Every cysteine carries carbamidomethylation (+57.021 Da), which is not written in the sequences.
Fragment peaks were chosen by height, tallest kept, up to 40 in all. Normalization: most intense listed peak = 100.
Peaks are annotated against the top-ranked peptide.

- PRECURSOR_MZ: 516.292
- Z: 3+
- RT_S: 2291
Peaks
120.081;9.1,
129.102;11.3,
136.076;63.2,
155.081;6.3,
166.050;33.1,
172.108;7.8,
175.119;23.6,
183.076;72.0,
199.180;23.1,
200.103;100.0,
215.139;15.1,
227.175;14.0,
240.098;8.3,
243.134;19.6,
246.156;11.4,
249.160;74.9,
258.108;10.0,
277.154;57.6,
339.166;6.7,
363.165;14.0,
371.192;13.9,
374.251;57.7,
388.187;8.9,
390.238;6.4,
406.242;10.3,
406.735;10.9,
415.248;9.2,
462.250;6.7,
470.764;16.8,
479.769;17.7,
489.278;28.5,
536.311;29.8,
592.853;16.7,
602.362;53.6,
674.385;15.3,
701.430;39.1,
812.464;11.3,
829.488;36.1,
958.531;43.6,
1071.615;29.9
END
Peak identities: 175.119: y1 +R, 246.156: y2 +A, 374.251: y3 +K, 489.278: y4 +D, 602.362: y5 +L, 701.430: y6 +V, 829.488: y7 +Q, 415.248: y7^2, 958.531: y8 +E, 479.769: y8^2, 1071.615: y9 +L, 536.311: y9^2, 592.853: y10^2 +L, 674.385: y11^2 +Y, 200.103: b2 +AQ, 363.165: b3 +Y, 812.464: y7-17, 406.242: y7-18^2, 406.735: y7-17^2, 470.764: y8-18^2, 183.076: b2-17, 172.108: a2, 199.180: int(LL-28), 215.139: int(LE-28), 227.175: int(LL), 240.098: int(EQ-18), 243.134: int(LE), 249.160: int(YL-28), 258.108: int(EQ), 277.154: int(YL), 371.192: int(LEQ), 390.238: int(YLL), 136.076: immonium Y
Candidate: AQYLLEQVLDKAR, probability 99%
PTMs: none
Elemental formula: C69H115N19O21
Monoisotopic mass: 1545.8515 Da
Intensity explained: 92%
Bonds covered: 11 of 12
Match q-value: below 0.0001
Protein's organism: Aliivibrio salmonicida
Observed mass: 1545.854 Da

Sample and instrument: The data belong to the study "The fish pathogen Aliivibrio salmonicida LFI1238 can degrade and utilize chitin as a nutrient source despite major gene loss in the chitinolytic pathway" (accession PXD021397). Species sampled: Aliivibrio salmonicida LFI1238. Sample conditions: strain: LFI1238; medium: minimal medium with 1% beta-chitin as sole carbon source; time: mid-exponential phase. The peptides come from proteins digested with trypsin. Instrument: Q Exactive (fragmentation by HCD).